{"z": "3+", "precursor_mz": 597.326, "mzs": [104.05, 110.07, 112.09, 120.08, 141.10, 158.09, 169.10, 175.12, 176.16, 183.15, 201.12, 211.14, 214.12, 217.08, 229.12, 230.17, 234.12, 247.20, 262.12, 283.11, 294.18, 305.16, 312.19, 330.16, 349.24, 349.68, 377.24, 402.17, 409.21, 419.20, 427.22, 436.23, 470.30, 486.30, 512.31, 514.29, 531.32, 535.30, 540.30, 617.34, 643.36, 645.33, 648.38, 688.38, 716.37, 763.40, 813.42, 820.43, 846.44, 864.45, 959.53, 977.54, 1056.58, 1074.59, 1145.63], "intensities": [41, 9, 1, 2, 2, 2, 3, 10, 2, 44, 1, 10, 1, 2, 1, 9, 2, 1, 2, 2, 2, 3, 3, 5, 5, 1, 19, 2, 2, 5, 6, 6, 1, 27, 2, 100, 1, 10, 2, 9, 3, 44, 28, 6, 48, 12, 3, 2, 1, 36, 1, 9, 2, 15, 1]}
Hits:
1) [TMT6plex]-FHMAPITDLVNFR (99%)
Molecular formula: C80[13C]4H129N20[15N]O20S
Calculated monoisotopic mass: 1788.9548 Da
Share of listed intensity explained: 97%
Bonds covered: 11 of 12
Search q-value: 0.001
Protein match: MACPF domain-containing protein (NEMVEDRAFT_v1g196264, A7RF42)
Organism: Nematostella vectensis
Observed mass: 1788.956 Da
Assigned peaks:
104.05: imm. M
110.07: imm. H
112.09: imm. R-NH3
120.08: imm. F
141.10: int(AP-CO)
158.09: y1-NH3
169.10: int(AP)
175.12: y1
183.15: int(PI-CO)
201.12: int(DL-CO)
211.14: int(PI)
214.12: int(VN)
217.08: int(TD)
229.12: int(DL)
230.17: intact tag
234.12: int(NF-CO)
262.12: int(NF)
294.18: int(PIT-H2O)
305.16: y2-NH3
312.19: int(PIT)
330.16: int(ITD)
349.24: a1
349.68: b4-H2O^2
377.24: b1
419.20: y3-NH3
427.22: int(PITD)
436.23: y3
486.30: a2
514.29: b2
535.30: y4
540.30: int(PITDL)
617.34: a3
645.33: b3
648.38: y5
688.38: a4
716.37: b4
763.40: y6
813.42: b5
846.44: y7-H2O
864.45: y7
959.53: y8-H2O
977.54: y8
1056.58: y9-H2O
1074.59: y9
1145.63: y10

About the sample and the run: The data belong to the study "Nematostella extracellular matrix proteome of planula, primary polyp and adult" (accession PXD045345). Species: Nematostella vectensis. Conditions of this sample: material: decellularized mesoglea (extracellular matrix). Digestion of the proteins employed trypsin. The data come from Q Exactive.